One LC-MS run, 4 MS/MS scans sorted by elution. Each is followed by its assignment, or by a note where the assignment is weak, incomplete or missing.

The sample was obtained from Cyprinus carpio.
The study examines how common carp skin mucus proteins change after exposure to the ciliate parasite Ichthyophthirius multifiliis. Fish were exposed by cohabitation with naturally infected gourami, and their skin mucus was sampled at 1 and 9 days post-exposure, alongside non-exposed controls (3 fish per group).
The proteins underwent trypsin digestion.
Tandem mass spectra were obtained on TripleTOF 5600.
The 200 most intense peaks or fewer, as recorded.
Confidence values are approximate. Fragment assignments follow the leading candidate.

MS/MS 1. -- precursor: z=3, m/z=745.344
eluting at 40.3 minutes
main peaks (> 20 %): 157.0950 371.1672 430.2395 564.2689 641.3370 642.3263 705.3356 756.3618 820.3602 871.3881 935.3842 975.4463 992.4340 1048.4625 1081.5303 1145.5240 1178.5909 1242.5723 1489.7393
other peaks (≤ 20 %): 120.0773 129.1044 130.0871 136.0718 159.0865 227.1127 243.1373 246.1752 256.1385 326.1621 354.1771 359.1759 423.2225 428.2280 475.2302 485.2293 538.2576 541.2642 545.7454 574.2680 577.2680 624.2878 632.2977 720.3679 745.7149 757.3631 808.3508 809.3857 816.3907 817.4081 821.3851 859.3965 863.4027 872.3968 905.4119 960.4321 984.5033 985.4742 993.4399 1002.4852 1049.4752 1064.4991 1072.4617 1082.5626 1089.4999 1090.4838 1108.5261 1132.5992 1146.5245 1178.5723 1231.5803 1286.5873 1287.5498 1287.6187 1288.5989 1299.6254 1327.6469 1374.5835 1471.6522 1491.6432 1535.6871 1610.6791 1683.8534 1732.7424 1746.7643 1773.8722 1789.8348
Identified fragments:
430.2395,y(4)
577.2680,y(5) +M(+15.99)
705.3356,y(7) +GA
820.3602,y(8) +D
935.3842,y(9) +D
1048.4625,y(10) +I
1145.5240,y(11) +P
1242.5723,y(12) +P
371.1672,b(3) +SPW
863.4027,b(7)
992.4340,b(8) +E
1089.4999,b(9) +P
1299.6254,b(11) +PI
641.3370,y(7)-CH4SO
756.3618,y(8)-CH4SO
871.3881,y(9)-CH4SO
564.2689,y(11)-H2O^2
1178.5723,y(12)-CH4SO
1072.4617,b(9)-NH3
157.0950,a(2)
423.2225,int(PPID)
757.3631,y(8)-CH4SO M+1
872.3968,y(9)-CH4SO M+1
993.4399,b(8) M+1
1049.4752,y(10) M+1
1146.5245,y(11) M+1
Proposed sequence: SPWSNKYEPPIDDGAM(+15.99)PSAR (prob. 0.99)
PTMs: oxidation on M16
Molecular formula: C97H144N26O33S
Share of listed intensity explained: 53%
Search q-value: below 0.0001
Precursor neutral mass: 2233.010 Da

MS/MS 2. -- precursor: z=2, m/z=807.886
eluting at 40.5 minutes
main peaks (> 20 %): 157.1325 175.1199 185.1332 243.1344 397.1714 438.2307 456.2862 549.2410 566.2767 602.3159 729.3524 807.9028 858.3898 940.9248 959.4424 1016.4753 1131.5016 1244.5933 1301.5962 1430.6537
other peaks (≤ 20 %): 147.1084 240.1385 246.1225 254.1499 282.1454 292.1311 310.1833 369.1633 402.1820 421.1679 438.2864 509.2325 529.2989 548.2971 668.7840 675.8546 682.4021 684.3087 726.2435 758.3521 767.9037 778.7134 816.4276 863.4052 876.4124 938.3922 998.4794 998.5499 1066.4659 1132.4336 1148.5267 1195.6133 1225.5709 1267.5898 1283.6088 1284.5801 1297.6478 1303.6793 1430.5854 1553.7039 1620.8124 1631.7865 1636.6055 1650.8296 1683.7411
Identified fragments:
438.2307,y(3) +QYK
729.3524,y(5) +YQ
858.3898,y(6) +E
959.4424,y(7) +T
1016.4753,y(8) +G
1131.5016,y(9) +D
1244.5933,y(10) +L
1301.5962,y(11) +G
1430.6537,y(12) +E
1283.6088,y(11)-H2O
1284.5801,y(11)-NH3
157.1325,a(2)
243.1344,int(LE)
421.1679,int(EYQ)
Proposed sequence: ALEGLDGTEYQQYK (prob. 0.99)
PTMs: none
Molecular formula: C71H107N17O26
Share of listed intensity explained: 45%
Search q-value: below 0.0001
Precursor neutral mass: 1613.757 Da

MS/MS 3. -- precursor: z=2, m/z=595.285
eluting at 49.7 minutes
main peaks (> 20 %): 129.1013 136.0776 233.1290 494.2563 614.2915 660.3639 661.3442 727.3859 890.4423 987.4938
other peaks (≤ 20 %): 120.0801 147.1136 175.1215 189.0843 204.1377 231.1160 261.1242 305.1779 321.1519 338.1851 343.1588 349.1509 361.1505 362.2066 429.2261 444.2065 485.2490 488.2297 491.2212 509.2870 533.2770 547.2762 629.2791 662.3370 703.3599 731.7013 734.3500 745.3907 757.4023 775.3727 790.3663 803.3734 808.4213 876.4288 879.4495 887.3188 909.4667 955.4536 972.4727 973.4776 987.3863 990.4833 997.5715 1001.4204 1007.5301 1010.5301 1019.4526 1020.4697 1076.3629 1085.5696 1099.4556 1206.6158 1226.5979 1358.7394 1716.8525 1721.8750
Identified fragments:
175.1215,y(1) +R
338.1851,y(2) +Y
485.2490,y(3) +F
614.2915,y(4) +E
727.3859,y(5) +L
890.4423,y(6) +Y
987.4938,y(7) +P
494.2563,y(7)^2
321.1519,y(2)-NH3
120.0801,Imm-F
136.0776,Imm-Y
Proposed sequence: SDPYLEFYR (prob. 0.90)
PTMs: none
Molecular formula: C56H76N12O17
Share of listed intensity explained: 38%
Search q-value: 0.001
Precursor neutral mass: 1188.555 Da

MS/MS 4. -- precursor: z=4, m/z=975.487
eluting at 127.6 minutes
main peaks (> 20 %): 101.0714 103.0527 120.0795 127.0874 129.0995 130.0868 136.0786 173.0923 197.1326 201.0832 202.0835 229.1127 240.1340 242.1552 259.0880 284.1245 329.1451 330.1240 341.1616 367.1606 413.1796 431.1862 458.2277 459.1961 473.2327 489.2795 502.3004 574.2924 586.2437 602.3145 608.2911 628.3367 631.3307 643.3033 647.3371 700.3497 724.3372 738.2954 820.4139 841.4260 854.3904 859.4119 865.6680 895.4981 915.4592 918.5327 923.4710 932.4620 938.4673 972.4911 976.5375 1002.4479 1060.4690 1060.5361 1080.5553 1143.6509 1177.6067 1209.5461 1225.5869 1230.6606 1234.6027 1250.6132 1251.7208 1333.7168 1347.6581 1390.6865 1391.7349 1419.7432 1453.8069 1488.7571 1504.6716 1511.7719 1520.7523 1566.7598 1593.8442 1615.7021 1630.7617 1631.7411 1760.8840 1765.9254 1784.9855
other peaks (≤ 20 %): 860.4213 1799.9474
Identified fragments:
502.3004,y(5)
631.3307,y(6) +E
859.4119,y(8) +NN
972.4911,y(9) +I
1234.6027,y(11) +FD
1390.6865,y(13) +GV
1760.8840,y(16) +IQE
173.0923,b(2) +TA
473.2327,b(5) +SNV
1520.7523,b(27)^2
130.0868,y(1)-NH3
841.4260,y(8)-H2O
1630.7617,y(15)-NH3
932.4620,b(17)-H2O^2
1511.7719,b(27)-H2O^2
101.0714,Imm-Q
120.0795,Imm-F
136.0786,Imm-Y
860.4213,y(8) M+1
Proposed sequence: TASNVEEAFINTAKEIYEKIQEGVFDINNEANGIK (prob. 0.60)
Precursor neutral mass: 3897.919 Da